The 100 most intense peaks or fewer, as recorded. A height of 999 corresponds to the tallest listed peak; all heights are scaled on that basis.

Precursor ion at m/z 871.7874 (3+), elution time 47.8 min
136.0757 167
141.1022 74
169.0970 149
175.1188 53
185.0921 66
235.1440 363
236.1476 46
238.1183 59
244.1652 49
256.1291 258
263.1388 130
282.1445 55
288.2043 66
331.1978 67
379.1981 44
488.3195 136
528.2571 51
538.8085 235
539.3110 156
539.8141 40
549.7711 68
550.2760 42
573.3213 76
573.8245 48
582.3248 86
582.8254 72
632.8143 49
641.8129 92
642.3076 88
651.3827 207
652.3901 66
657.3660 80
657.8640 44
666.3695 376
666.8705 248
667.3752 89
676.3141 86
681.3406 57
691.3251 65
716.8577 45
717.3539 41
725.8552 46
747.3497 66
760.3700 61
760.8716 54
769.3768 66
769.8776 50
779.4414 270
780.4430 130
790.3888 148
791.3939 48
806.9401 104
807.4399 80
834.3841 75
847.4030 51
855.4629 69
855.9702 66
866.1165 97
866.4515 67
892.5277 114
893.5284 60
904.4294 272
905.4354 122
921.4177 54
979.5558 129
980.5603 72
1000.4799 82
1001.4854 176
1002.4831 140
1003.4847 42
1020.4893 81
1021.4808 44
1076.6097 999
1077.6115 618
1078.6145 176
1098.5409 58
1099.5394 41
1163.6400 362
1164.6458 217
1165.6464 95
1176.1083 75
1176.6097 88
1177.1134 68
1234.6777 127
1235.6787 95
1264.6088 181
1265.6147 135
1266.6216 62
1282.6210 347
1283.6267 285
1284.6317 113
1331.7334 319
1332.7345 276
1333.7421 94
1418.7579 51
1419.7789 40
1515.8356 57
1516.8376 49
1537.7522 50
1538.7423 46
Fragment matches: Imm-Y at 136.08 | internal-PA-CO at 141.10 | internal-PA at 169.10 | y1 at 175.12 | internal-PS at 185.09 | a2 at 235.14 | a2 13C at 236.15 | internal-SPA-H2O at 238.12 | internal-SPA at 256.13 | b2 at 263.14 | internal-PPS at 282.14 | y2 at 288.20 | internal-PPPS at 379.20 | y4 at 488.32 | y9²⁺ at 538.81 | y9²⁺ 13C at 539.31 | y9²⁺ 13C2 at 539.81 | b11²⁺ at 549.77 | b11²⁺ 13C at 550.28 | y10-H2O²⁺ at 573.32 | y10-H2O²⁺ 13C at 573.82 | y10²⁺ at 582.32 | y10²⁺ 13C at 582.83 | b13-H2O²⁺ at 632.81 | b13²⁺ at 641.81 | y5 at 651.38 | y5 13C at 652.39 | y12-H2O²⁺ at 657.37 | y12-H2O²⁺ 13C at 657.86 | y12²⁺ at 666.37 | y12²⁺ 13C at 666.87 | y12²⁺ 13C2 at 667.38 | b14-H2O²⁺ at 681.34 | b6 at 691.33 | b15-H2O²⁺ at 716.86 | b15-H2O²⁺ 13C at 717.35 | b15²⁺ at 725.86 | b16-H2O²⁺ at 760.37 | b16-H2O²⁺ 13C at 760.87 | b16²⁺ at 769.38 | b16²⁺ 13C at 769.88 | y6 at 779.44 | y6 13C at 780.44 | b7 at 790.39 | b7 13C at 791.39 | y15²⁺ at 806.94 | y15²⁺ 13C at 807.44 | b8 at 847.40 | y16²⁺ at 855.46 | y16²⁺ 13C at 855.97 | parent-NH3³⁺ at 866.12 | parent-NH3³⁺ 13C at 866.45 | y7 at 892.53 | y7 13C at 893.53 | b9 at 904.43 | b9 13C at 905.44 | y8 at 979.56 | y8 13C at 980.56 | b10 at 1001.49 | b10 13C at 1002.48 | b10 13C2 at 1003.48 | y9 at 1076.61 | y9 13C at 1077.61 | y9 13C2 at 1078.61 | b11 at 1098.54 | b11 13C at 1099.54 | y10 at 1163.64 | y10 13C at 1164.65 | y10 13C2 at 1165.65 | y23²⁺ at 1176.11 | y23²⁺ 13C at 1176.61 | y23²⁺ 13C2 at 1177.11 | y11 at 1234.68 | y11 13C at 1235.68 | b13-H2O at 1264.61 | b13-H2O 13C at 1265.61 | b13-H2O 13C2 at 1266.62 | b13 at 1282.62 | b13 13C at 1283.63 | b13 13C2 at 1284.63 | y12 at 1331.73 | y12 13C at 1332.73 | y12 13C2 at 1333.74 | y13 at 1418.76 | b16 at 1537.75 | b16 13C at 1538.74
Possible identities:
1. YVSFGHVGGPPPSPASPSIQYSILR (99%)
Elemental formula: C121H181N31O34
Monoisotopic mass: 2612.3387 Da
Error: +0.6 ppm
Bond coverage: 19 of 24
Observed mass: 2612.340 Da

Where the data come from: Organism(s): Homo sapiens. Ion dissociation was performed by HCD.